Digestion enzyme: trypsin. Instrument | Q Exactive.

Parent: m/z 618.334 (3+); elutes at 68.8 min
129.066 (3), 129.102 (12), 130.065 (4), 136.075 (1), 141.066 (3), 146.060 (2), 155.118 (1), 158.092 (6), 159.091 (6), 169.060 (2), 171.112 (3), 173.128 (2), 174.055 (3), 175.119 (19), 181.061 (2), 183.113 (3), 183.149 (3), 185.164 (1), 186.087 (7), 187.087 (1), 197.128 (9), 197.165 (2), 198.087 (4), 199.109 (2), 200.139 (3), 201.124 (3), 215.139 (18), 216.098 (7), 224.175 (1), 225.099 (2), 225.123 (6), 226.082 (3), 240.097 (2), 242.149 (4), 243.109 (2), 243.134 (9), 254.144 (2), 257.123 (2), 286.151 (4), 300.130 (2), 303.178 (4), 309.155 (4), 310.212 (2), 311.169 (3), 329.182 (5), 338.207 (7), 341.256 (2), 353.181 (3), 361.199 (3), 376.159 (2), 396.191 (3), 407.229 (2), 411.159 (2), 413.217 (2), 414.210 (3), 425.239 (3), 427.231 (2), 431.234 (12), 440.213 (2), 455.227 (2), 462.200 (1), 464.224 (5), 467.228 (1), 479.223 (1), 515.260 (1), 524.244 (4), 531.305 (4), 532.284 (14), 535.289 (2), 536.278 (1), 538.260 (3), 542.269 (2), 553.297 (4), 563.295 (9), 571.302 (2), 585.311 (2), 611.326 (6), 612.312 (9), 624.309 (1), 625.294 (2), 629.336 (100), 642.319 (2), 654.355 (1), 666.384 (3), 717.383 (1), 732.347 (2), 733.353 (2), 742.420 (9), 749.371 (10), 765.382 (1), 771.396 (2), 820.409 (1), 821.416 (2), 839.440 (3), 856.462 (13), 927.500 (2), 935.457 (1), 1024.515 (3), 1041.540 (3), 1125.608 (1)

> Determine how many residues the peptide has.
Its length is 16 residues.

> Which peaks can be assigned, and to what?
158.092 → y1-NH3
171.112 → PT-CO internal
173.128 → LS-CO internal
175.119 → y1
183.113 → LS-H2O internal
186.087 → NA internal
198.087 → SQ-H2O internal
199.109 → PT internal
201.124 → LS internal
215.139 → a2
216.098 → SQ internal
225.123 → b2-H2O
242.149 → QL internal
243.109 → QN internal
243.134 → b2
257.123 → QQ internal
286.151 → y2-NH3
300.130 → NAN internal
303.178 → y2
311.169 → LSQ-H2O internal
329.182 → LSQ internal
338.207 → b3-H2O
413.217 → NANL internal
414.210 → y3-NH3
425.239 → b4-H2O
427.231 → LQNA internal
431.234 → y3
455.227 → PTQQ internal
515.260 → y4-NH3
532.284 → y4
553.297 → b5-H2O
571.302 → b5
611.326 → y5-H2O
612.312 → y5-NH3
629.336 → y5
666.384 → b6-H2O
742.420 → y6
839.440 → y7-NH3
856.462 → y7
927.500 → y8
1024.515 → y9-NH3
1041.540 → y9

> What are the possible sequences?
ELLSQLQNANLPTQQR
ID confidence: high, 99%

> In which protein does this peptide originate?
Uncharacterized protein (BG04_4576, A0A0B6AX95), residues 209 to 224.

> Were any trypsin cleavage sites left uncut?
Count: 0.

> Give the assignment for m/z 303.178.
The ion y2 accounts for m/z 303.178: the last 2 residues (QR), charge 1+.